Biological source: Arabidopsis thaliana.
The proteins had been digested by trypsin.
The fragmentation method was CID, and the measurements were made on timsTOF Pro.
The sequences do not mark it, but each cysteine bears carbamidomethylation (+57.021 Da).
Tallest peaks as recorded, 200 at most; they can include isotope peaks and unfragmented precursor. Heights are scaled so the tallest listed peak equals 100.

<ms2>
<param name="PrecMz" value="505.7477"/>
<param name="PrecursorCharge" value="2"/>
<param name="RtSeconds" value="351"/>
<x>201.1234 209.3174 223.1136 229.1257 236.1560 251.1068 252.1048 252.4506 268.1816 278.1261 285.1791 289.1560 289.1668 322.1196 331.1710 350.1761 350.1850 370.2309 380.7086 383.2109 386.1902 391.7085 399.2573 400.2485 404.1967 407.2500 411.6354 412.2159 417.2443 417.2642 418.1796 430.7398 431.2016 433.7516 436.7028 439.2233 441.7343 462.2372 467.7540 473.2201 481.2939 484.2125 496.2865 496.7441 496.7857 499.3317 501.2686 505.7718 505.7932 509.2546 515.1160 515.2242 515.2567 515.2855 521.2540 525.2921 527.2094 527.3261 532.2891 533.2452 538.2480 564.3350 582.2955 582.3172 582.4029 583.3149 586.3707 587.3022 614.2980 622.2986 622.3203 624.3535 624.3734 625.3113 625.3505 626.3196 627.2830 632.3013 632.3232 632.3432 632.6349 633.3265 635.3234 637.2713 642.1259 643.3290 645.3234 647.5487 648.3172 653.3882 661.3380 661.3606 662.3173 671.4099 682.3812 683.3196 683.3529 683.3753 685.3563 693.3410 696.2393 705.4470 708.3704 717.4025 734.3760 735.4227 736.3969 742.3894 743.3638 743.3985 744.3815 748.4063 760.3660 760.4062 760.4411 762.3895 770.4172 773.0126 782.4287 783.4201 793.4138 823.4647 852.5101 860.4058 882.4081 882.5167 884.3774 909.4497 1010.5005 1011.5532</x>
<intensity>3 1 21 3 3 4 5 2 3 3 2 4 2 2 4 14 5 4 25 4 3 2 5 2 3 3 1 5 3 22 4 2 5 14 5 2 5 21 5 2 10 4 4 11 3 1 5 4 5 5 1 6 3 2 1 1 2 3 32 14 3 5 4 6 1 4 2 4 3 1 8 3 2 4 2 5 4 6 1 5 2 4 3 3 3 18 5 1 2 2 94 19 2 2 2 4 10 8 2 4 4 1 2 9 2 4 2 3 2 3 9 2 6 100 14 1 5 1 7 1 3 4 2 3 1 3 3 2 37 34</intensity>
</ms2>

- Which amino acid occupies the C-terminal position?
  Lysine (K)

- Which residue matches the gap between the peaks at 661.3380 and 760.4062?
  The residue mass of valine (V) is 99.0684, which matches the gap of 99.0682.

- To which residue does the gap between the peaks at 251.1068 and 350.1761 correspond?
  The interval measures 99.0693 and matches valine (V), residue mass 99.0684.

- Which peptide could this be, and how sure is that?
  SYVEDNRK (0.95)

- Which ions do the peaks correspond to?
  417.2642 y_3; 532.2891 y_4; 661.3380 y_5; 331.1710 y_5^2; 760.4062 y_6; 380.7086 y_6^2; 462.2372 y_7^2; 251.1068 b_2; 350.1761 b_3; 515.2567 y_4-NH3; 643.3290 y_5-H2O; 742.3894 y_6-H2O; 223.1136 a_2; 496.7441 prec-H2O^2; 1010.5005 prec; 743.3985 y_6-H2O M+1